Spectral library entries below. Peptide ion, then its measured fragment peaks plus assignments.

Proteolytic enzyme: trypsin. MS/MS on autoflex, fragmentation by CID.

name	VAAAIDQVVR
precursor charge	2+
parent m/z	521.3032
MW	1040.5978
|m/e|relative abundance|annotation|
|---:|---:|---:|
|729.423|100|y6+|
|871.502|97|y8+|
|616.340|79|y5+|
|800.461|74|y7+|
|942.531|34|y9+|
|871.467|33||
|501.313|20|y4+|
|242.151|15|b3+|
|313.195|12||
|598.317|9||
|501.331|7||
|800.405|7||
|801.490|7||
|285.196|5||
|871.535|5||
|274.187|4|y2+|
|426.267|4|b5+|
|398.273|4|a5+|
|617.375|3||
|214.119|3|AAA internal|
|739.408|3||
|401.241|3||
|373.254|3|y3+|
|768.422|3|b8+|
|541.298|3|b6+|
|436.293|3||
|942.559|3||
|400.731|2|y7++|
|473.286|2||
|327.205|2||
|357.186|2||
|598.296|2||
|210.125|2||
|513.306|2||
|711.362|2||
|872.600|2||
|256.164|2|AAI internal|
|470.172|2||
|447.670|2||
|570.319|2||
|366.250|2||
|485.721|2||
|472.774|2||
|541.279|2||
|229.120|2||
|426.283|2||
|731.453|2||
|830.382|2||
|357.175|2|IDQ internal|
|473.709|2||
|503.293|1||
|484.284|1|y4-NH3+|
|655.340|1||
|727.194|1||
|274.168|1||
|365.726|1||
|321.697|1||
|605.665|1||
|803.452|1||
|374.251|1||
|400.703|1||
|484.302|1||
|523.248|1||
|766.831|1||
|356.240|1||
|365.214|1|y6++|
|952.519|1||
|652.328|1|b7-NH3+|
|872.382|1||
|478.172|1||
|594.243|1||
|845.444|1||
|770.466|1||
|427.300|1||
|485.299|1||
|497.324|1||
|373.280|1||
|373.267|1||
|436.344|1||
|499.261|1||
|397.225|1||
|398.286|1||
|669.352|1|b7+|
|783.406|1||
|243.142|1||
|471.760|1||
|551.997|1||
|871.690|1||
|485.190|1||
|556.586|1||
|647.366|1||
|578.087|1||
|355.192|1||
$$$$
How sure: confident, 99%

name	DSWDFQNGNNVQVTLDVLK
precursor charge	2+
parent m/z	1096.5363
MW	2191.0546
|m/e|relative abundance|annotation|
|---:|---:|---:|
|2192.072|100||
|2174.039|25||
|688.421|18|y6+|
|2065.011|12||
|915.547|11|y8+|
|779.300|8|b6+|
|688.437|7||
|893.341|5|b7+|
|1504.641|5|b13+|
|2197.355|4||
|474.291|4|y4+|
|786.469|4||
|587.382|4|y5+|
|1062.144|3||
|1079.502|3||
|227.105|3||
|994.511|3||
|589.380|3||
|1088.494|3||
|898.478|2||
|893.305|2||
|902.455|2|y16++|
|1020.372|2||
|614.333|2||
|651.244|2|b5+|
|1085.410|2||
|761.290|2|b6-H2O+|
|504.173|2|b4+|
|845.450|2||
|859.798|2||
|832.394|2||
|440.265|2||
|389.145|2|b3+|
|787.507|2||
|922.963|2||
|1074.517|2||
|1227.344|2||
|846.409|2||
|1046.333|2||
|1219.973|2||
|1287.311|2||
|633.094|2||
|1201.007|2||
|1078.428|2||
|1080.545|2||
|1242.686|2|y11+|
|1093.304|2||
|962.955|2||
|960.093|2||
|1070.495|2||
|1414.745|2||
|703.676|2||
|916.520|2||
|1034.380|2||
|871.423|2||
|1044.540|2||
|1087.250|2||
|1088.976|2||
|630.817|2||
|974.489|2||
|1039.856|2||
|1056.737|2||
|779.281|2||
|807.339|2||
|1067.688|2||
|848.456|2||
|764.343|2||
|1051.576|2||
|1300.676|2||
|627.321|2||
|633.233|2|b5-H2O+|
|949.503|2||
|1238.411|2||
|1315.952|2||
|316.210|2||
|556.335|2||
|1269.386|2||
|925.450|2||
|1044.482|2||
|1263.363|2||
|1401.298|2||
|689.330|2||
|495.258|2||
|674.303|2||
|915.494|2||
|1233.671|2||
|605.238|1||
|1414.640|1||
|1447.440|1||
|1033.078|1||
|879.704|1||
|975.578|1||
|1084.045|1||
|635.349|1||
|902.500|1||
|970.801|1||
|1247.616|1||
|730.335|1||
|757.370|1||
|1129.841|1||
$$$$
How sure: confident, 99%

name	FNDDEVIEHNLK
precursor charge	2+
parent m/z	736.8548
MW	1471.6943
|m/e|relative abundance|annotation|
|---:|---:|---:|
|1472.698|100|prec+|
|640.339|18|y5+|
|753.426|12|y6+|
|852.491|11|y7+|
|1455.672|11||
|1455.653|9||
|720.279|8|b6+|
|663.826|8||
|1336.580|8||
|663.312|6|y11++|
|852.450|5||
|1211.596|5|y10+|
|728.328|5|prec-NH3++|
|727.868|5||
|374.243|4|y3+|
|1096.585|4|y9+|
|621.226|4|b5+|
|492.180|4|b4+|
|727.844|4|prec-H2O++|
|604.184|4|b5-NH3+|
|360.119|4|b3-NH3+|
|721.319|4||
|1212.533|4||
|243.159|4||
|604.203|3||
|1097.625|3||
|511.295|3|y4+|
|982.529|3||
|512.328|3||
|686.338|3||
|534.783|3||
|763.419|3||
|817.453|3||
|686.309|3||
|217.098|3||
|663.345|3||
|753.457|3||
|686.356|2||
|646.299|2||
|263.115|2||
|959.528|2||
|540.158|2||
|262.117|2|b2+|
|705.810|2||
|511.309|2||
|566.796|2||
|1325.633|2|y11+|
|583.395|2||
|300.101|2||
|361.128|2||
|593.233|2||
|605.299|2||
|950.462|2||
|1033.520|2||
|728.755|2||
|377.222|2|y6++|
|739.935|2||
|651.840|2||
|476.331|2||
|377.143|2|b3+|
|593.287|2||
|374.226|2||
|549.281|2||
|638.316|2||
|669.389|2||
|806.373|2||
|946.491|2||
|483.709|2||
|918.394|2||
|511.270|2||
|729.870|2||
|833.374|2|b7+|
|443.240|1||
|586.177|1||
|655.799|1||
|672.399|1||
|981.564|1||
|1087.609|1||
|729.397|1||
|645.799|1||
|719.335|1||
|889.792|1||
|549.299|1||
|607.225|1||
|657.868|1||
|693.254|1||
|834.317|1||
|458.237|1||
|581.730|1||
|1040.022|1||
|1040.537|1||
|1049.462|1||
|1326.578|1|b11+|
|303.171|1||
|648.330|1||
|757.400|1||
|261.168|1||
|391.135|1||
|769.376|1||
|1073.358|1||
$$$$
How sure: confident, 99%